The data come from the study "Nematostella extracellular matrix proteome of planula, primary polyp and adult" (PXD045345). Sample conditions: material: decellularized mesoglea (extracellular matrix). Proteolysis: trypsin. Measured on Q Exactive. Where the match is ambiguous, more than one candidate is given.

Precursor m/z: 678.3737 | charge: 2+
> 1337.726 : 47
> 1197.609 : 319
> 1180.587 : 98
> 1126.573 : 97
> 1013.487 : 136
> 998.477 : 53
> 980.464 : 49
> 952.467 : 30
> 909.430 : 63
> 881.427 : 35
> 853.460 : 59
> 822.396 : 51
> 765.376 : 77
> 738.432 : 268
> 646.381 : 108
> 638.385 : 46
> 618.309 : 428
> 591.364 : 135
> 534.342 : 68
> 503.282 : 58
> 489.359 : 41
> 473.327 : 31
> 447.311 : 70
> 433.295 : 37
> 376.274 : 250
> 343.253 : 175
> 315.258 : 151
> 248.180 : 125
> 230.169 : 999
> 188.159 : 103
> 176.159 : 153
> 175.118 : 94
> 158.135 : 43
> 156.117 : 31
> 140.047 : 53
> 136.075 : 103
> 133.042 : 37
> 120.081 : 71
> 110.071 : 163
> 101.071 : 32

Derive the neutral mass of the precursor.
Result 1354.733 Da; calc: (m/z − 1.00728) × 2.

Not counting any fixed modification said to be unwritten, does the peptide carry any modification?
Yes, the peptide has a TMT 6/10/11-plex tag on the N-terminus, carbamidomethylation on C2 and a TMT 6/10/11-plex tag on K8.

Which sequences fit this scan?
[+229.1629]-LC[+57.0215]DFGSAK[+229.1629]
Estimated confidence: 99%

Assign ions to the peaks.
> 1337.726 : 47 n/a
> 1197.609 : 319 n/a
> 1180.587 : 98 n/a
> 1126.573 : 97 n/a
> 1013.487 : 136 y7
> 998.477 : 53 n/a
> 980.464 : 49 b7
> 952.467 : 30 a7
> 909.430 : 63 b6
> 881.427 : 35 n/a
> 853.460 : 59 y6
> 822.396 : 51 b5
> 765.376 : 77 b4
> 738.432 : 268 y5
> 646.381 : 108 n/a
> 638.385 : 46 n/a
> 618.309 : 428 b3
> 591.364 : 135 y4
> 534.342 : 68 y3
> 503.282 : 58 b2
> 489.359 : 41 n/a
> 473.327 : 31 n/a
> 447.311 : 70 y2
> 433.295 : 37 n/a
> 376.274 : 250 y1
> 343.253 : 175 b1
> 315.258 : 151 a1
> 248.180 : 125 n/a
> 230.169 : 999 tag ion
> 188.159 : 103 n/a
> 176.159 : 153 n/a
> 175.118 : 94 n/a
> 158.135 : 43 n/a
> 156.117 : 31 n/a
> 140.047 : 53 n/a
> 136.075 : 103 n/a
> 133.042 : 37 immonium C(cam)
> 120.081 : 71 immonium F
> 110.071 : 163 n/a
> 101.071 : 32 n/a

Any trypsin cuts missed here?
None.

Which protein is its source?
Protein kinase domain-containing protein (NEMVEDRAFT_v1g190252, A7SIW0), residues 197 to 204.

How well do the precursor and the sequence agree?
Calc. m/z 678.3733, error +0.6 ppm.